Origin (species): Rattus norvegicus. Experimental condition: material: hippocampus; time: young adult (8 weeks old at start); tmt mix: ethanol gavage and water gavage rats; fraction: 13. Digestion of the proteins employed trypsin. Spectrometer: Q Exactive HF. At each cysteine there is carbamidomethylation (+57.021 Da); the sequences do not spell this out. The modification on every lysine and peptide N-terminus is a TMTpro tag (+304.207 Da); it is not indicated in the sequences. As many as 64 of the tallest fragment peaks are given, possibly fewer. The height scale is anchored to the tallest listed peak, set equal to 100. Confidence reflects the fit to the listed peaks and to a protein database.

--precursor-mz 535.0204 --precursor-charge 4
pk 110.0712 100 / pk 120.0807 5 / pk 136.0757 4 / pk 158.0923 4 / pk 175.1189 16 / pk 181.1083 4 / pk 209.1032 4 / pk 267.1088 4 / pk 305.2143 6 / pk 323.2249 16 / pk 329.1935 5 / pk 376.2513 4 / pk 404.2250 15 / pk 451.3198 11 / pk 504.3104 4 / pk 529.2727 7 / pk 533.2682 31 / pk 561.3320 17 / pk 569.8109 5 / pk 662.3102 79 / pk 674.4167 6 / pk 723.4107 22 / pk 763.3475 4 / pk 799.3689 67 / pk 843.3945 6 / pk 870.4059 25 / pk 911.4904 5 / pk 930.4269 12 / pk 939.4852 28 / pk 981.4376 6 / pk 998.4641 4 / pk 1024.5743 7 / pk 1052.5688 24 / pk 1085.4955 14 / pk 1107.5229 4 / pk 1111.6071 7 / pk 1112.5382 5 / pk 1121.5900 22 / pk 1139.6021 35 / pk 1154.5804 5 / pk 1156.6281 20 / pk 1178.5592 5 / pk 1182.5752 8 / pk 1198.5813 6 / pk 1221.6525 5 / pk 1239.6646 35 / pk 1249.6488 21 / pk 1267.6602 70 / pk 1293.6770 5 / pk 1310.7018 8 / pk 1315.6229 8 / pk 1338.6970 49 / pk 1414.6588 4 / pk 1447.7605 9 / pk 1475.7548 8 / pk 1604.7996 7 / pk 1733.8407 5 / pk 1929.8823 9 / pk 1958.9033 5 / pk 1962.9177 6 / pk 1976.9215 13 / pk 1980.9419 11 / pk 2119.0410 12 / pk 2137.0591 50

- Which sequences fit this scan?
  RFDSELSQAHEETQR (99%)

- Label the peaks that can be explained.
  110.0712,immonium H
120.0807,immonium F
158.0923,y1-NH3
175.1189,y1
181.1083,int. AH-CO
209.1032,int. AH
267.1088,int. HE
305.2143,whole tag
404.2250,y3
533.2682,y4
662.3102,y5
723.4107,b3
799.3689,y6
870.4059,y7
911.4904,a5
939.4852,b5
981.4376,y8-NH3
998.4641,y8
1024.5743,a6
1052.5688,b6
1085.4955,y9
1111.6071,a7
1121.5900,b7-H2O
1139.6021,b7
1198.5813,y10
1239.6646,a8
1249.6488,b8-H2O
1267.6602,b8
1310.7018,a9
1338.6970,b9
1414.6588,y12
1447.7605,a10
1475.7548,b10
1604.7996,b11
1733.8407,b12
2137.0591,parent

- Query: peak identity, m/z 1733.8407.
  You are looking at b12 at m/z 1733.8407, which corresponds to the first 12 residues (RFDSELSQAHEE), charge 1+.